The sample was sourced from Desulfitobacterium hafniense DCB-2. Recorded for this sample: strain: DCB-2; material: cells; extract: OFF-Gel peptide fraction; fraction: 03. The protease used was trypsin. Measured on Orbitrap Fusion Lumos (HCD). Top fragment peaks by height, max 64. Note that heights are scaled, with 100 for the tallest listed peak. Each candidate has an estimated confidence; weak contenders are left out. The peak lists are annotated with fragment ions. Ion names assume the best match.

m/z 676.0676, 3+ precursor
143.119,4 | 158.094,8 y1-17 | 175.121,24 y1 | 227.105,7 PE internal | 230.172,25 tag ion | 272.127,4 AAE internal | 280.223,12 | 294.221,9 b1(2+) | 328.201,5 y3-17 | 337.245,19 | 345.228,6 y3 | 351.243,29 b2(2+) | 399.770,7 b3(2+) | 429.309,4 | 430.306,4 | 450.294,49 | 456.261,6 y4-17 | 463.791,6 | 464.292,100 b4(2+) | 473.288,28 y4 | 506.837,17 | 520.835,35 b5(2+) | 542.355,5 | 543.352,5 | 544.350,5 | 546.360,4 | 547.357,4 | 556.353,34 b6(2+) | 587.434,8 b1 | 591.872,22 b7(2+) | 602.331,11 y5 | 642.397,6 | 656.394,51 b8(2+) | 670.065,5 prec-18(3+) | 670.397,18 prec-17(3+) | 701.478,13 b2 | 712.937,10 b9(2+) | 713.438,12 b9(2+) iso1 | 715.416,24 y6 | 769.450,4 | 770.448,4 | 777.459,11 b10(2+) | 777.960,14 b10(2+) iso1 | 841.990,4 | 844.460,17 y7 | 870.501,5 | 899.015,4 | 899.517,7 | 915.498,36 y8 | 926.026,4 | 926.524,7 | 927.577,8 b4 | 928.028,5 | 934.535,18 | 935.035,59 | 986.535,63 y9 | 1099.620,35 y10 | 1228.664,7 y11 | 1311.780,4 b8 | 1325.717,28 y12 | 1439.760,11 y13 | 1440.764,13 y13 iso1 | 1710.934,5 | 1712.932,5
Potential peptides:
1) (+229.16)-K(+229.16)NPEIAAEIEQGIR: confident
Modified residues: a TMT 6/10/11-plex tag on the N-terminus and a TMT 6/10/11-plex tag on K1; Precursor error: +9.1 ppm; Bonds covered: 12 of 13; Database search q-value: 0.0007; Species: Desulfitobacterium hafniense; Neutral mass: 2025.181 Da